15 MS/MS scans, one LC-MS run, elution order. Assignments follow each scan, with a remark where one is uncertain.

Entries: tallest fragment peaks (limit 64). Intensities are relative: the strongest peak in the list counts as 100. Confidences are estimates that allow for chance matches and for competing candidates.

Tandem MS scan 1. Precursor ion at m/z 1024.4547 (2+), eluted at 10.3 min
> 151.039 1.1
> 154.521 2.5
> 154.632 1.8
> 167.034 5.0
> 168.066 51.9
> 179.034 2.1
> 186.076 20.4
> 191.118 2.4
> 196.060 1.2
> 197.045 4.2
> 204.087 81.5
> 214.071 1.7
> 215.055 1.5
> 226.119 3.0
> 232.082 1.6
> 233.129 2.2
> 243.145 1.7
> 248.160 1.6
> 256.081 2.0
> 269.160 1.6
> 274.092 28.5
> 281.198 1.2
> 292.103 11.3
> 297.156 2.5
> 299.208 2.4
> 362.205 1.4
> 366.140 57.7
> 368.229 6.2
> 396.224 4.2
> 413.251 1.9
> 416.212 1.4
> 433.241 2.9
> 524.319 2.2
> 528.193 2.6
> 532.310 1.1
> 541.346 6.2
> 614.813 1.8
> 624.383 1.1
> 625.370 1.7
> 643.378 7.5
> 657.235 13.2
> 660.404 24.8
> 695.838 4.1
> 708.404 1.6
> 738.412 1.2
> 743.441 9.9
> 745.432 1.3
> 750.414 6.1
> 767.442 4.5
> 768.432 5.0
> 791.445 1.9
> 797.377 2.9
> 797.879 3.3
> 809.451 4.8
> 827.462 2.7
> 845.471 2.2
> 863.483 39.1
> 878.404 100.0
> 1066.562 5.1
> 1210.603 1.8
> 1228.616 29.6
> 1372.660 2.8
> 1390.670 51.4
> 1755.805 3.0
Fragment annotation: no ion series assigned
Best candidate: no reliable match

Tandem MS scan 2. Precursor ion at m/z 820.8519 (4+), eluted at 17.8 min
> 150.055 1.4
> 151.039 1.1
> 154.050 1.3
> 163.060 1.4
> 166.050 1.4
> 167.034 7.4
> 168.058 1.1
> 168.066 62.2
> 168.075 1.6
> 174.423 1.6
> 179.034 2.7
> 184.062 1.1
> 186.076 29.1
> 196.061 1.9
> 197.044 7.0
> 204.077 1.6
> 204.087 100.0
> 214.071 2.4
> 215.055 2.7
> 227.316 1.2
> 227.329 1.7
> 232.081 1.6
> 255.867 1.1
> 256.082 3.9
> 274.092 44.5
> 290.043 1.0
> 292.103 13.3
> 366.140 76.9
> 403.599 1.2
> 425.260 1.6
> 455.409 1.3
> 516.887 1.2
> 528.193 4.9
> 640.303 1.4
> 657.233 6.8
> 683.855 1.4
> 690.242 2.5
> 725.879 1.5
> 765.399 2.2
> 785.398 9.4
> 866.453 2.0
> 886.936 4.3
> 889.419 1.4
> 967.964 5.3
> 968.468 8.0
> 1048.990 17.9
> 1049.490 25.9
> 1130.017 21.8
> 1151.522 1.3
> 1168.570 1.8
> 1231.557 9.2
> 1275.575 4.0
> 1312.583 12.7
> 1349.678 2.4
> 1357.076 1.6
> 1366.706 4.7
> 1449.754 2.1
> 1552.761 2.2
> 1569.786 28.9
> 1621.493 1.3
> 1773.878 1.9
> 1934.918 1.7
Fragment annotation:
168.066  HexNAc-2H2O oxonium
186.076  HexNAc-H2O oxonium
204.087  HexNAc oxonium
274.092  NeuAc-H2O oxonium
292.103  NeuAc oxonium
366.140  HexHexNAc oxonium
425.260  y3
528.193  Hex2HexNAc oxonium
657.233  HexHexNAcNeuAc oxonium
683.855  Y0^2+
765.399  y7
785.398  Y1^2+
866.453  y8
886.936  Y2^2+
967.964  Y3^2+
968.468  Y3^2+ M+1
1048.990  Y4^2+
1049.490  Y4^2+ M+1
1130.017  Y5^2+
1151.522  y11-NH3
1168.570  y11
1366.706  Y0
1569.786  Y1
1934.918  Y3
Best candidate: VVN[+1913.6770]STTGPGEHLR (very likely, 90%)

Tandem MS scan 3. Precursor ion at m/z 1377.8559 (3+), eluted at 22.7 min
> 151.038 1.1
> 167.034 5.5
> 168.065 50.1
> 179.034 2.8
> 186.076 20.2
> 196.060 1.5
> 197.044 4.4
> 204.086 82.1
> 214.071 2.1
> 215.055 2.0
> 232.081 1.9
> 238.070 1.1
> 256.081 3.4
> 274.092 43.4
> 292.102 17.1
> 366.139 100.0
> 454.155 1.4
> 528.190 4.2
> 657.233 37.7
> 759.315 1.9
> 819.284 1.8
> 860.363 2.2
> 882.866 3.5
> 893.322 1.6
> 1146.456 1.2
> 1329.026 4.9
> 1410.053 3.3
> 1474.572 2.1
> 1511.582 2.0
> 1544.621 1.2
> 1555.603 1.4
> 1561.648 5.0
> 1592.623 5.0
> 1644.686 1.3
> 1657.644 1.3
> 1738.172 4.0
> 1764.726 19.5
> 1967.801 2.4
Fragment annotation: no ion series assigned
Best candidate: none found

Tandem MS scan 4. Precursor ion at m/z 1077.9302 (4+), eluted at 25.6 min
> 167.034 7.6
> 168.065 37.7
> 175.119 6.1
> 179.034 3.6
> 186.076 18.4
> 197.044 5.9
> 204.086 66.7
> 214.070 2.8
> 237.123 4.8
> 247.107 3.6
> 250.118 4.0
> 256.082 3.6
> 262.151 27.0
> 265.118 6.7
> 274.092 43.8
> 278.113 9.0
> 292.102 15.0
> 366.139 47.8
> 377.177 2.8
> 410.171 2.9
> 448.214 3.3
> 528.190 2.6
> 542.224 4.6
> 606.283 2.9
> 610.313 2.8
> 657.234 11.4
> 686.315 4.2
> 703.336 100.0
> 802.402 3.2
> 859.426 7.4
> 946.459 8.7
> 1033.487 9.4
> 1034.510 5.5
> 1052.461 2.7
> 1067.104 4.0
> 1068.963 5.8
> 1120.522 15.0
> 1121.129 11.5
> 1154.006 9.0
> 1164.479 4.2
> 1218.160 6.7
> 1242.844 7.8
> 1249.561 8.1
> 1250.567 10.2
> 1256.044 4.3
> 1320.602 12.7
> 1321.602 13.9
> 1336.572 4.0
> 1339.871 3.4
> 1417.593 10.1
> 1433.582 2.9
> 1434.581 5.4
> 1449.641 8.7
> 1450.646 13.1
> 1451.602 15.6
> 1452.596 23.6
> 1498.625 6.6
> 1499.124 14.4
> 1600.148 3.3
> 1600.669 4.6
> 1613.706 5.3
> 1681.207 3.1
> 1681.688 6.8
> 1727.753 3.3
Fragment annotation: no ion series assigned
Best candidate: no reliable match

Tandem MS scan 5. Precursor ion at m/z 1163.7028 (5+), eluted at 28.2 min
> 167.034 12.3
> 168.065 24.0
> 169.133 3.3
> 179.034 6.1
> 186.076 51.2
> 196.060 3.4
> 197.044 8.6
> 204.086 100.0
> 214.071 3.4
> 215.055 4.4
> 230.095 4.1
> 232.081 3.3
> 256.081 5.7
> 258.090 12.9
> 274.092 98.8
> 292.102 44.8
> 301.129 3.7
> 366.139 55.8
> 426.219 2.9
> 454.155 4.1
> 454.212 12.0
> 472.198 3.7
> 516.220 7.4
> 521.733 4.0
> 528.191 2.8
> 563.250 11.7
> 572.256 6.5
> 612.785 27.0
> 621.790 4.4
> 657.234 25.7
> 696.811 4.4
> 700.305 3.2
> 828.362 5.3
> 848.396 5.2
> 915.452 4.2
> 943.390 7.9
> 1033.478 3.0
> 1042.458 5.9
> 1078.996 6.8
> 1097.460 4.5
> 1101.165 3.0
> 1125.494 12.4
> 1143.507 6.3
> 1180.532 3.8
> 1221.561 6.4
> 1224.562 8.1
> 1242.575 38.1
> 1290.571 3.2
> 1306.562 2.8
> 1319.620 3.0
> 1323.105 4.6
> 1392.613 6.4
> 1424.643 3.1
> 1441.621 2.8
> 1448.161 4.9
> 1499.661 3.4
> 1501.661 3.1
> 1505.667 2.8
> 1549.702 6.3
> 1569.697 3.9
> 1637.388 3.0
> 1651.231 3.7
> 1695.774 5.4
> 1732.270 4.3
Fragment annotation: no ion series assigned
Best candidate: not identified

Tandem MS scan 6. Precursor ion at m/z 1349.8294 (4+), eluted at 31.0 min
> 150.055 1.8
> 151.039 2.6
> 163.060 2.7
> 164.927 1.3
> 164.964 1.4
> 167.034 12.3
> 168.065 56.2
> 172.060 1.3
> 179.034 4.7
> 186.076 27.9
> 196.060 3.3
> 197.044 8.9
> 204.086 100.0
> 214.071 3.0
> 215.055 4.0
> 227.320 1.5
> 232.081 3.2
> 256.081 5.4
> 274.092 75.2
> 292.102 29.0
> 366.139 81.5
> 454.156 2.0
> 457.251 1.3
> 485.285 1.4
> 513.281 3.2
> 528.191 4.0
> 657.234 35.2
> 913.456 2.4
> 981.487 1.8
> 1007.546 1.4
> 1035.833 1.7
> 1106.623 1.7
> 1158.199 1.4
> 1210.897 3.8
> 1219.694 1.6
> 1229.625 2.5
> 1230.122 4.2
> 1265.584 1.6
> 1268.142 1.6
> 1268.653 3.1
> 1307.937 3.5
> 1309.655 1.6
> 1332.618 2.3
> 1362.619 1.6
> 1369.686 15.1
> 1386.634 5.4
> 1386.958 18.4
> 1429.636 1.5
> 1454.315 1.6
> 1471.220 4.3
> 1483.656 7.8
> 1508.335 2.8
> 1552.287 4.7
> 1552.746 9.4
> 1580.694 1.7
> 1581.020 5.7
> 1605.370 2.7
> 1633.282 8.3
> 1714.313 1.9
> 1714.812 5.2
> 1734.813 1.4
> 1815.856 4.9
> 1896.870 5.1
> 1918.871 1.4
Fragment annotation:
168.065  HexNAc-2H2O oxonium
186.076  HexNAc-H2O oxonium
204.086  HexNAc oxonium
274.092  NeuAc-H2O oxonium
292.102  NeuAc oxonium
366.139  HexHexNAc oxonium
485.285  a4
513.281  b4
528.191  Hex2HexNAc oxonium
657.234  HexHexNAcNeuAc oxonium
913.456  Y1^3+
1007.546  b8
1106.623  b9
1219.694  b10
1268.142  Y0^2+
1268.653  Y0^2+ M+1
1369.686  Y1^2+
1471.220  Y2^2+
1633.282  Y4^2+
1714.313  Y5^2+
1714.812  Y5^2+ M+1
Best candidate: VYIHPFHLVIHN[+2861.0001]ESTC[+57.0215]EQLAK (very likely, 90%)

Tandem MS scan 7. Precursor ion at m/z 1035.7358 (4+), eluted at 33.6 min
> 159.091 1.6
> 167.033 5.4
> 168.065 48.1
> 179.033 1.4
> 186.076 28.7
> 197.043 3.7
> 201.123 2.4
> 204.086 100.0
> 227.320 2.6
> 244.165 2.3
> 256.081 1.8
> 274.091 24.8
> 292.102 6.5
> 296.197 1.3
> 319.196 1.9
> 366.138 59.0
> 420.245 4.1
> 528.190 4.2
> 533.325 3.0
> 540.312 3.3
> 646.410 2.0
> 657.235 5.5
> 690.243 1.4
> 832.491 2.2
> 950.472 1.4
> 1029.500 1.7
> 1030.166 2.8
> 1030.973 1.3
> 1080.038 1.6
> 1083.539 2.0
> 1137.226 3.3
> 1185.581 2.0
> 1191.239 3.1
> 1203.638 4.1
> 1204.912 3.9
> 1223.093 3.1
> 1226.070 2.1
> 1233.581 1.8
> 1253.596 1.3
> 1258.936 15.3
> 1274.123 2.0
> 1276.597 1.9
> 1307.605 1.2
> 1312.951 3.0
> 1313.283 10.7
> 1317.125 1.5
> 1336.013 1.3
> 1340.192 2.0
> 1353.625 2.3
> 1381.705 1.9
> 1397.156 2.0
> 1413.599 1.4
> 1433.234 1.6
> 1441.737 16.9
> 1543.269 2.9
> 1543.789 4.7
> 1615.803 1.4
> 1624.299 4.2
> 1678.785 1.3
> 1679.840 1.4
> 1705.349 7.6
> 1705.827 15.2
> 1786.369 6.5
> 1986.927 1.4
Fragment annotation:
159.091  imm(W)
168.065  HexNAc-2H2O oxonium
186.076  HexNAc-H2O oxonium
201.123  y2-NH3
204.086  HexNAc oxonium
319.196  y3
366.138  HexHexNAc oxonium
420.245  y4
528.190  Hex2HexNAc oxonium
533.325  y5
646.410  y6
832.491  y7
1137.226  Y4^3+
1191.239  Y5^3+
1203.638  y10
1340.192  Y0^2+
1441.737  Y1^2+
1543.269  Y2^2+
1624.299  Y3^2+
1786.369  Y5^2+
Best candidate: MVSHHNLTTGATLINEQWLLTTAK carrying about 1461 Da of N-glycan of unsettled composition (very likely, 90%)

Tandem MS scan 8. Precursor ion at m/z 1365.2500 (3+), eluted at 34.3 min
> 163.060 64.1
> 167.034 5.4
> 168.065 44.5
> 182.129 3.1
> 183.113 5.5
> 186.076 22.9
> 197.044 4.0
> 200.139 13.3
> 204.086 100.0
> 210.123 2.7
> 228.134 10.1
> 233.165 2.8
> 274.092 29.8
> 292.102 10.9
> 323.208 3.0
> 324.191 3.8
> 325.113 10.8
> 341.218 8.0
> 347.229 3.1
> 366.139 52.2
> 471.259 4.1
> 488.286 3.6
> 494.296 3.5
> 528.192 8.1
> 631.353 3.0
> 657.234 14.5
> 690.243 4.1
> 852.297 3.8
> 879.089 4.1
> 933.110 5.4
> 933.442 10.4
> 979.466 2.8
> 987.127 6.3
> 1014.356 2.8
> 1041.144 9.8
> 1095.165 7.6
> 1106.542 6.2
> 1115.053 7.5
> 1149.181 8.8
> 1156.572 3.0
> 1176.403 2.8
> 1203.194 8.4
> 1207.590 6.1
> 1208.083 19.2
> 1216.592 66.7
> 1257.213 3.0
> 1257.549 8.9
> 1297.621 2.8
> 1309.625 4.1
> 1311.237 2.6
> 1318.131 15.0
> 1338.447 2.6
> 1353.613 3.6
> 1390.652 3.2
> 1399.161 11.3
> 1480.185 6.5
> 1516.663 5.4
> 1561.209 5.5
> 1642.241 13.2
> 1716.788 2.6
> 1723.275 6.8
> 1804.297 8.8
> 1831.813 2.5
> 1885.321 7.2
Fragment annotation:
168.065  HexNAc-2H2O oxonium
186.076  HexNAc-H2O oxonium
200.139  a2
204.086  HexNAc oxonium
210.123  b2-H2O
228.134  b2
323.208  b3-H2O
324.191  b3-NH3
341.218  b3
347.229  y3
366.139  HexHexNAc oxonium
471.259  b4-NH3
488.286  b4
494.296  y4
528.192  Hex2HexNAc oxonium
631.353  y5
879.089  Y2^3+
933.110  Y3^3+
933.442  Y3^3+ M+1
979.466  y8
987.127  Y4^3+
1041.144  Y5^3+
1115.053  Y0^2+
1216.592  Y1^2+
1318.131  Y2^2+
1399.161  Y3^2+
1480.185  Y4^2+
1561.209  Y5^2+
Best candidate: QVLFLDTVYGNC[+57.0215]STHFTVK plus an N-glycan near 1865 Da; its composition is open (very likely, 90%)

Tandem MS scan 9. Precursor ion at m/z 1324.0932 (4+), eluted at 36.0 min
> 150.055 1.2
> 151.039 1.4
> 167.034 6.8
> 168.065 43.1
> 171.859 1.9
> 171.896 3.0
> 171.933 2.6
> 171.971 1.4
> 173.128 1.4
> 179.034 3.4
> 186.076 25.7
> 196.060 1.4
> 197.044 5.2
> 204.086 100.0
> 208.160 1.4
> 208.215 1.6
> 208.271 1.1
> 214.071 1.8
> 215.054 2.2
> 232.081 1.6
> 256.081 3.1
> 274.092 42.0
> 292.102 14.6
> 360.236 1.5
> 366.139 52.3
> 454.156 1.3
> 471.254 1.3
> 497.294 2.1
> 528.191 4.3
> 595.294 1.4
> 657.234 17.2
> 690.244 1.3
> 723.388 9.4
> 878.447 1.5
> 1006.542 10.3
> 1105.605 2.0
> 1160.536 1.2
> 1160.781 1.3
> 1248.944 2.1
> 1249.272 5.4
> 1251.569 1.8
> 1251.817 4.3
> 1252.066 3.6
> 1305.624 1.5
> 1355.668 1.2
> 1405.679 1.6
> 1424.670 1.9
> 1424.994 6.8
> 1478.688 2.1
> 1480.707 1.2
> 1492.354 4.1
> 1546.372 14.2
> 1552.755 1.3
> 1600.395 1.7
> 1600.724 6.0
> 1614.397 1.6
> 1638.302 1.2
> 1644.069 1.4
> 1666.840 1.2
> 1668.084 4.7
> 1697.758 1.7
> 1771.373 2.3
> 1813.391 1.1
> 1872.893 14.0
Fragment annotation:
168.065  HexNAc-2H2O oxonium
173.128  a2
186.076  HexNAc-H2O oxonium
204.086  HexNAc oxonium
274.092  NeuAc-H2O oxonium
292.102  NeuAc oxonium
360.236  y3
366.139  HexHexNAc oxonium
471.254  b5
497.294  y4
528.191  Hex2HexNAc oxonium
657.234  HexHexNAcNeuAc oxonium
723.388  y6
1006.542  y9
1105.605  y10
1248.944  Y1^3+
1249.272  Y1^3+ M+1
1305.624  y24^2+
1405.679  y26^2+
1424.670  Y4^3+
1424.994  Y4^3+ M+1
1478.688  Y5^3+
1552.755  y14
1771.373  Y0^2+
1872.893  Y1^2+
Best candidate: SLGNVN[+1751.6242]FTVSAEALESQELC[+57.0215]GTEVPSVPEHGRK (very likely, 90%)

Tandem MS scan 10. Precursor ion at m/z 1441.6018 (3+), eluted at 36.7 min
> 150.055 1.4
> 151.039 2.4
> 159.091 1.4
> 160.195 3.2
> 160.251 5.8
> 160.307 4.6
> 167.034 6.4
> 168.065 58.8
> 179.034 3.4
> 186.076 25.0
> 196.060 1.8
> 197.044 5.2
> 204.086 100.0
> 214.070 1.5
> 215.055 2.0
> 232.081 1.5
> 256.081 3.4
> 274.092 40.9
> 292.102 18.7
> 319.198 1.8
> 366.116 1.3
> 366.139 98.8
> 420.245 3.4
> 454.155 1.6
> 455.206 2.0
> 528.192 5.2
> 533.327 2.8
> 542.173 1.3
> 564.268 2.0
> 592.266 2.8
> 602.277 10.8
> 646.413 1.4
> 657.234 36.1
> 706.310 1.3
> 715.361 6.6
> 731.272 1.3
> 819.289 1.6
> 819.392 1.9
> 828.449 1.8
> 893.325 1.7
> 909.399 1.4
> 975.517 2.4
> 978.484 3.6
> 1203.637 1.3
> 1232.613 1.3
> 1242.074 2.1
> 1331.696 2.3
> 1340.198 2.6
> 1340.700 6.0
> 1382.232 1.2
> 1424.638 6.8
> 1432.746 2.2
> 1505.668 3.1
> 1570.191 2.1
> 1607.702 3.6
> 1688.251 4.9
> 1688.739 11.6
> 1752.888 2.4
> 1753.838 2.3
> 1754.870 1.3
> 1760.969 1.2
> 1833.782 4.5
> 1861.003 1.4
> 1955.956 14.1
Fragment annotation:
168.065  HexNAc-2H2O oxonium
186.076  HexNAc-H2O oxonium
204.086  HexNAc oxonium
274.092  NeuAc-H2O oxonium
292.102  NeuAc oxonium
366.139  HexHexNAc oxonium
528.192  Hex2HexNAc oxonium
602.277  y5
657.234  HexHexNAcNeuAc oxonium
715.361  y6
828.449  y7
975.517  y8
978.484  Y1^2+
1242.074  Y4^2+
1752.888  Y0
1955.956  Y1
Best candidate: YTGN[+2569.9046]ASALFILPDQDK (very likely, 90%)

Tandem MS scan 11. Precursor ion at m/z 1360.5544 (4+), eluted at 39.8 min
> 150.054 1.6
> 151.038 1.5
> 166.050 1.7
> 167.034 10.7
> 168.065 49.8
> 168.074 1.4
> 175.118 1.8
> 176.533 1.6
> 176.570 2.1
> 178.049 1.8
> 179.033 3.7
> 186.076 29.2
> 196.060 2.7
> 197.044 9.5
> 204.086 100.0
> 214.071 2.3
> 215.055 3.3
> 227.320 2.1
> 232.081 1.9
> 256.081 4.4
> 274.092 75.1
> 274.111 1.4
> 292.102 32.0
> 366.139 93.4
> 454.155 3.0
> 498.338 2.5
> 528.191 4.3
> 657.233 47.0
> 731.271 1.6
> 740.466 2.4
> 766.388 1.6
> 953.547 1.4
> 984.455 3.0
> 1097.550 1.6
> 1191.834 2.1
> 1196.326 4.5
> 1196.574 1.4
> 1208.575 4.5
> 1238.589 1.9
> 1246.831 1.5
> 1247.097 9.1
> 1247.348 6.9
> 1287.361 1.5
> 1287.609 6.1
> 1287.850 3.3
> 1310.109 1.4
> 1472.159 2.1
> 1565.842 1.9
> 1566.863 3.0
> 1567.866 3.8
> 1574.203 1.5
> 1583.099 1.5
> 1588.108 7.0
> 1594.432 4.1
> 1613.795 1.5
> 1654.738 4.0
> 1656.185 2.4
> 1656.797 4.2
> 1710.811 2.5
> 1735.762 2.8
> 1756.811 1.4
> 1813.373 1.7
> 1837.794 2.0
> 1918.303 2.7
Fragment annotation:
168.065  HexNAc-2H2O oxonium
186.076  HexNAc-H2O oxonium
204.086  HexNAc oxonium
274.092  NeuAc-H2O oxonium
292.102  NeuAc oxonium
366.139  HexHexNAc oxonium
528.191  Hex2HexNAc oxonium
657.233  HexHexNAcNeuAc oxonium
766.388  y7
984.455  y9
1097.550  y10
1208.575  y11-NH3
1310.109  Y2^2+
1472.159  Y4^2+
1756.811  y16
Best candidate: TLN[+3226.1323]QSSDELQLSMGNAMFVK (very likely, 90%)

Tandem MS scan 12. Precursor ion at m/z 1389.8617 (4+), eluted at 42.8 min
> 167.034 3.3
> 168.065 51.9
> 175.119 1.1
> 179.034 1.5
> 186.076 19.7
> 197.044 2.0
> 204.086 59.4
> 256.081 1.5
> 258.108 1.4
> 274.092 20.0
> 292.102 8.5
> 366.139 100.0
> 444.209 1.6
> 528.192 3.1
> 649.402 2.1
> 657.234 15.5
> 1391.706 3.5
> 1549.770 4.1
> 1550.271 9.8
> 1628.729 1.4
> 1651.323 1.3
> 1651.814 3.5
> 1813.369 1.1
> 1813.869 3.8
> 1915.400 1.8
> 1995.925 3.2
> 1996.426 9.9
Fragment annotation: no ion series assigned
Best candidate: unassigned

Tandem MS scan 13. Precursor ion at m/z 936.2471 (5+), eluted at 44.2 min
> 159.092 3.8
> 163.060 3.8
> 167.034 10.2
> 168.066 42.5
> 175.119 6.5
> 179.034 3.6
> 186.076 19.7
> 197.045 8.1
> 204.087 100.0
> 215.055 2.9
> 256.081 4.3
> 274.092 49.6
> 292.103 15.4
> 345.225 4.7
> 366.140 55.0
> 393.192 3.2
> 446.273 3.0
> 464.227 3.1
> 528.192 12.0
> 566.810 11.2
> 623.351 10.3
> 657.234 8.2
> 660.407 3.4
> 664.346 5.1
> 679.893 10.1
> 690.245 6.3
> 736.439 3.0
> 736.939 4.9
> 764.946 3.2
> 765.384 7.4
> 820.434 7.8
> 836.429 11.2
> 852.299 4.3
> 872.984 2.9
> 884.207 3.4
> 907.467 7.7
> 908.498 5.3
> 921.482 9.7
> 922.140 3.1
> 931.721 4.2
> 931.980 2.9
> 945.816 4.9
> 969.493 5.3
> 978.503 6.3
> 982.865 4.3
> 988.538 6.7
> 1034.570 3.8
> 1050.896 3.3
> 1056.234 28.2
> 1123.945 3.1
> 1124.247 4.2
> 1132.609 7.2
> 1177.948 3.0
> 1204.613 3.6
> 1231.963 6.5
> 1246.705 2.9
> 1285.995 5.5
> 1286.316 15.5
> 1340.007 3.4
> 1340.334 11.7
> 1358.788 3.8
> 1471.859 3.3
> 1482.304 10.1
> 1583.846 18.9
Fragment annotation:
168.066  HexNAc-2H2O oxonium
175.119  y1
186.076  HexNAc-H2O oxonium
204.087  HexNAc oxonium
345.225  y3
366.140  HexHexNAc oxonium
446.273  y4
528.192  Hex2HexNAc oxonium
566.810  b10^2+
623.351  b11^2+
660.407  y6
679.893  b12^2+
736.439  b13^2+
736.939  b13^2+ M+1
764.946  b14^2+
820.434  y7
872.984  b16^2+
908.498  b17^2+
921.482  y8
988.538  Y0^3+
1034.570  y9
1056.234  Y1^3+
1132.609  b10
1177.948  Y3^3+
1231.963  Y4^3+
1358.788  b12
1471.859  b13
1482.304  Y0^2+
1583.846  Y1^2+
Best candidate: LSLHRPALEDLLLGSEANLTC[+57.0215]TLTGLR carrying about 1712 Da of N-glycan of unsettled composition, taking the precursor as the M+2 isotope peak (very likely, 90%)

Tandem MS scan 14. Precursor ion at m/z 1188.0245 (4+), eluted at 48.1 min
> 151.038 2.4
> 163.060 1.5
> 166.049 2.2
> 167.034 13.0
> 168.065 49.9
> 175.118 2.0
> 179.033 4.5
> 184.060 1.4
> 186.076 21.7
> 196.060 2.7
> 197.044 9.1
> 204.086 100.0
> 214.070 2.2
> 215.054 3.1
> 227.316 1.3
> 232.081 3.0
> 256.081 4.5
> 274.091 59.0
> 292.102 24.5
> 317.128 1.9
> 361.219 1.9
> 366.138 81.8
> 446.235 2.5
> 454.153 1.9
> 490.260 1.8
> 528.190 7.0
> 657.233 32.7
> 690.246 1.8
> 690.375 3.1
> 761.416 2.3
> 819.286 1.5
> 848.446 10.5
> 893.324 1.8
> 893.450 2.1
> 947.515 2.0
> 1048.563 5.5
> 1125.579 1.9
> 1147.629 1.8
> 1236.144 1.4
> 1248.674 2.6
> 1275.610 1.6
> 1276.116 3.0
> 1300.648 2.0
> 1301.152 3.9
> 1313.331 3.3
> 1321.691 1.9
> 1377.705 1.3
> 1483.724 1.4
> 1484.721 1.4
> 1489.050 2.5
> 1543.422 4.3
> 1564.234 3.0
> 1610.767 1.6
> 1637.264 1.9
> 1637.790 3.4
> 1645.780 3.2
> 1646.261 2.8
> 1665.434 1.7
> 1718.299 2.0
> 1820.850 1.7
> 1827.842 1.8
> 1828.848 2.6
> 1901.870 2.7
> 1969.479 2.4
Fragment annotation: no ion series assigned
Best candidate: unassigned

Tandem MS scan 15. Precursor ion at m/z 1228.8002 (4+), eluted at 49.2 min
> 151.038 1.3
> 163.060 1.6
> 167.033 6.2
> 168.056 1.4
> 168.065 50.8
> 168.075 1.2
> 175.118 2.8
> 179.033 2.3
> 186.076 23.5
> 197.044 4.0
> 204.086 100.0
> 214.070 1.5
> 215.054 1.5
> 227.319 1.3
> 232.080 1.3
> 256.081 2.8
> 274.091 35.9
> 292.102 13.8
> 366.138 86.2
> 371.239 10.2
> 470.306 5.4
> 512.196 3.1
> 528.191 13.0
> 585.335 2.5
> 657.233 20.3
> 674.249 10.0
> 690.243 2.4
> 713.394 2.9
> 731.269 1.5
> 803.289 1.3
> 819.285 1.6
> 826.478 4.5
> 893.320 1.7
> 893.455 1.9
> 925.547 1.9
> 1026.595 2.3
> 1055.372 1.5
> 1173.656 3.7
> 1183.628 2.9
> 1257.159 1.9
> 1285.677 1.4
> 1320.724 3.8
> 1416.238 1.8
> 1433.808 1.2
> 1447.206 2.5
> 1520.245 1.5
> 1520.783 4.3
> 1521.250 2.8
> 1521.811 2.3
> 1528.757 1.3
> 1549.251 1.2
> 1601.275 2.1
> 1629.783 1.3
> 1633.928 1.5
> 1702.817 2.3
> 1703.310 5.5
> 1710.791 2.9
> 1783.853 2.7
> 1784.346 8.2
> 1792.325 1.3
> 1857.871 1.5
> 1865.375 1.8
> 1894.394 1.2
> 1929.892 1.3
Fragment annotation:
168.065  HexNAc-2H2O oxonium
175.118  y1
186.076  HexNAc-H2O oxonium
204.086  HexNAc oxonium
274.091  NeuAc-H2O oxonium
292.102  NeuAc oxonium
366.138  HexHexNAc oxonium
371.239  y3
470.306  y4
512.196  HexHexNAcFuc oxonium
528.191  Hex2HexNAc oxonium
585.335  y5
657.233  HexHexNAcNeuAc oxonium
713.394  y6
826.478  y7
925.547  y8
1026.595  y9
1173.656  y10
1183.628  Y1^2+
1320.724  y11
1433.808  y12
1447.206  Y4^2+
1633.928  y14
Best candidate: VSN[+2748.9728]QTLSLFFTVLQDVPVR (very likely, 90%)

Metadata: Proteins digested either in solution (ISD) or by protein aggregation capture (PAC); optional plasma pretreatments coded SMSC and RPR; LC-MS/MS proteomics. Sample details: material: plasma. The proteins underwent trypsin digestion. Tandem mass spectra were obtained by HCD.